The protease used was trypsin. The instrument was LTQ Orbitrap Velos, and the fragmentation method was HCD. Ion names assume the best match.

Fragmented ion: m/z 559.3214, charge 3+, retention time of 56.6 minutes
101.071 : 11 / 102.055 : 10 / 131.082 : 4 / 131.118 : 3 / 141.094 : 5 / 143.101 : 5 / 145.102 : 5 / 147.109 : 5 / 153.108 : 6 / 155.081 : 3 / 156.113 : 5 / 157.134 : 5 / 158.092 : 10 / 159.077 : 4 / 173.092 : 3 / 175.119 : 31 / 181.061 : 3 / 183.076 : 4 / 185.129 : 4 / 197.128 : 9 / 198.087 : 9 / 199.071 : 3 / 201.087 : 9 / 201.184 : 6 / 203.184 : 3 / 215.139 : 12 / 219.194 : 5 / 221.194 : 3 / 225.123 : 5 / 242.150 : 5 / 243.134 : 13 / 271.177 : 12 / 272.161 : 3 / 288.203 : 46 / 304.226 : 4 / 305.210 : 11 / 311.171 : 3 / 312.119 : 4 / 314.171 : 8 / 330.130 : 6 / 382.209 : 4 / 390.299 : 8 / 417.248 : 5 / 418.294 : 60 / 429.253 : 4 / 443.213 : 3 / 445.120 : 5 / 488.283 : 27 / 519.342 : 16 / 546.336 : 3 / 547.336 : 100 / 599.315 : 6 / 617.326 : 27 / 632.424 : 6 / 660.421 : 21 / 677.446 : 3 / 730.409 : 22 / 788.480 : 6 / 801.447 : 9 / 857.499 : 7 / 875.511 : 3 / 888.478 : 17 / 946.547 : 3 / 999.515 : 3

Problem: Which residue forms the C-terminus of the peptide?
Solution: Arginine (R)

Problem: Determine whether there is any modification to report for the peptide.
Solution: Yes. Reportable: an iTRAQ 8-plex tag on the N-terminus.

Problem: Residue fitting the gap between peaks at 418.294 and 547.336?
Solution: Gap: 129.042 | Match: glutamate (E) | Residue mass: 129.043

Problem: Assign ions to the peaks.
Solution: 101.07 = immonium Q, 102.06 = immonium E, 131.08 = int. SA-CO, 157.13 = int. AL-CO, 158.09 = y1-NH3, 159.08 = int. SA, 173.09 = int. EA-CO, 175.12 = y1, 183.08 = int. EA-H2O, 185.13 = int. AL, 201.09 = int. EA, 215.14 = int. EL-CO, 225.12 = int. EL-H2O, 242.15 = int. LQ, 243.13 = int. EL, 271.18 = y2-NH3, 272.16 = int. SAL, 288.20 = y2, 305.21 = intact tag, 312.12 = int. EAE-H2O, 314.17 = int. ALE, 330.13 = int. EAE, 390.30 = a1, 417.25 = y3, 418.29 = b1, 443.21 = int. LEAE, 488.28 = y4, 519.34 = a2, 547.34 = b2, 599.32 = y5-H2O, 617.33 = y5, 632.42 = a3, 660.42 = b3, 730.41 = y6, 788.48 = b4, 801.45 = y7, 857.50 = b5-H2O, 875.51 = b5, 888.48 = y8, 946.55 = b6, 999.52 = y9-NH3

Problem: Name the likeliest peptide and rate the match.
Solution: [+304.2054]-LELQSALEAEIR, 99%

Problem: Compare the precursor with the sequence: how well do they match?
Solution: Since the calculated m/z is 559.3226, the error works out to -2.1 ppm.

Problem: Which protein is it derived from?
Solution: Serine/threonine-protein kinase MRCK beta (Cdc42bpb, Q7TT49, Rattus norvegicus), residues 877 to 888 (other genes whose proteins hold it: 1).